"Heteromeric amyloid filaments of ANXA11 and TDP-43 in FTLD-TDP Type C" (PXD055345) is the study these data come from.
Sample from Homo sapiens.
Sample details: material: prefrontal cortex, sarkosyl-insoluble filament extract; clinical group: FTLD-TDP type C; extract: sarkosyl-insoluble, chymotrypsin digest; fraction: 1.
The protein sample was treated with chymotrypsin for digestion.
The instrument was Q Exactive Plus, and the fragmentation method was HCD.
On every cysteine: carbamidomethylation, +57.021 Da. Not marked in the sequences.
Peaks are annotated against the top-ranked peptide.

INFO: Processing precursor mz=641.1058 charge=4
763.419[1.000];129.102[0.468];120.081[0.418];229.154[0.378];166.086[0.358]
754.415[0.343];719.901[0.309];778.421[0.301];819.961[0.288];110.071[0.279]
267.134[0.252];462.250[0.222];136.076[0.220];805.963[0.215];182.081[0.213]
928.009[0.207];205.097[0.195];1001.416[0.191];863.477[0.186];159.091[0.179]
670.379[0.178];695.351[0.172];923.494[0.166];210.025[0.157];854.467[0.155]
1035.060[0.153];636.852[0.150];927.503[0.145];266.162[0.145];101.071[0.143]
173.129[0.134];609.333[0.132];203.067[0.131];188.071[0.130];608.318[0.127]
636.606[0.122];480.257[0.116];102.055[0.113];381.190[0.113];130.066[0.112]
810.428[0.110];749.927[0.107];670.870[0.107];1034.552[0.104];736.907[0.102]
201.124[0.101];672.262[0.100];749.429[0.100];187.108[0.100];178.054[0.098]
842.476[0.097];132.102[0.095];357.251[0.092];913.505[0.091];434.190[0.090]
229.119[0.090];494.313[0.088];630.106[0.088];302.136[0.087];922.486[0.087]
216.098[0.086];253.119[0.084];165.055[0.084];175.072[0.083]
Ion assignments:
m/z 132.102: y1
m/z 229.154: y2
m/z 357.251: y3
m/z 494.313: y4
m/z 609.333: y5
m/z 923.494: y8
m/z 462.250: y8^2
m/z 719.901: b13^2
m/z 763.419: b14^2
m/z 819.961: b15^2
m/z 863.477: b16^2
m/z 927.503: b17^2
m/z 1034.552: b19^2
m/z 778.421: b21^3
m/z 754.415: b14-H2O^2
m/z 854.467: b16-H2O^2
m/z 636.606: parent-H2O^4
m/z 636.852: parent-NH3^4
m/z 173.129: int SI-CO
m/z 187.108: int SV
m/z 201.124: int SI
m/z 216.098: int SQ
m/z 229.119: int VE
m/z 266.162: int HK
m/z 381.190: int N(+0.98)HK
m/z 480.257: int VN(+0.98)HK
m/z 101.071: immonium Q
m/z 102.055: immonium E
m/z 110.071: immonium H
m/z 928.009: b17^2 isotope
m/z 1035.060: b19^2 isotope
Hits: {"TRLPESVERLTGVSISQVN(+0.98)HKPL": 0.98}
Mods: deamidation on N19 | Theoretical neutral mass: 2560.3973 Da | Matched intensity: 54% | Bond coverage: 10 of 22 | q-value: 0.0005 | From protein: Flotillin-1 (FLOT1, O75955) | Location: 402-424 | Protein's organism: Homo sapiens | Observed mass: 2560.394 Da | Stretches of unproven order: T1-V13